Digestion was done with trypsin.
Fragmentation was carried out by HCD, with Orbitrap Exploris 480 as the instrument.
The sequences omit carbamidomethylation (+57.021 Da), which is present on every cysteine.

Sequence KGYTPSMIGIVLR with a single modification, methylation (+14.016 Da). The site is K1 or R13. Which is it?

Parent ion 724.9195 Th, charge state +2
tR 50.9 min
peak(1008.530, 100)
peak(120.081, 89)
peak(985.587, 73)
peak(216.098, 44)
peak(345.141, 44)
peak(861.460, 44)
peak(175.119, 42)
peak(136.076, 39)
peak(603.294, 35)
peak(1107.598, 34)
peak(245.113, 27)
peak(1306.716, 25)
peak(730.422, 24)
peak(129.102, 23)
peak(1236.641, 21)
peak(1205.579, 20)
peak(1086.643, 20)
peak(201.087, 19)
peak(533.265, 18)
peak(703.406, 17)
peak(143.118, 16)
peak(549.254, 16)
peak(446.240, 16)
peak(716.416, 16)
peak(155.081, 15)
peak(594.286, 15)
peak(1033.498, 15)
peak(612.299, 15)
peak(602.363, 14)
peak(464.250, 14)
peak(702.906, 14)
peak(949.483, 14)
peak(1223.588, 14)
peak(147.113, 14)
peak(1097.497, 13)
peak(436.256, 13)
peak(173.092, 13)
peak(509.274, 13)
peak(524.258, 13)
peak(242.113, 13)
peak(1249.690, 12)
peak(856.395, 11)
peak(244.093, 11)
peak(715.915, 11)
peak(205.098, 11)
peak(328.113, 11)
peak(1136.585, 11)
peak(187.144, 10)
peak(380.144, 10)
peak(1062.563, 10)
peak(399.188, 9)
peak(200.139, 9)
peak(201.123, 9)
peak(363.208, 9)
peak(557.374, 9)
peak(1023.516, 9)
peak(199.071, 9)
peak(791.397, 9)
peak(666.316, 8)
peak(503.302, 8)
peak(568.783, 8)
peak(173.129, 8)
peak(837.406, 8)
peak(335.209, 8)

Evidence: y1 at 175.119, y9 at 985.587 and y12 at 1306.716. Fits K1. Does not fit R13. Site: K1. Peptide: K(me)GYTPSMIGIVLR.

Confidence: very likely, 90%
Ions assigned:
* 985.587 = y9
* 175.119 = y1
* 136.076 = immonium Y
* 1306.716 = y12
* 1086.643 = y10
* 446.240 = b4-H2O
* 716.416 = precursor-NH3^2
* 464.250 = b4
* 949.483 = b9
* 436.256 = y8-NH3^2
* 1249.690 = y11
* 715.915 = precursor-H2O^2
* 1062.563 = b10
* 200.139 = b2
* 363.208 = b3
* 557.374 = y5
* 335.209 = a3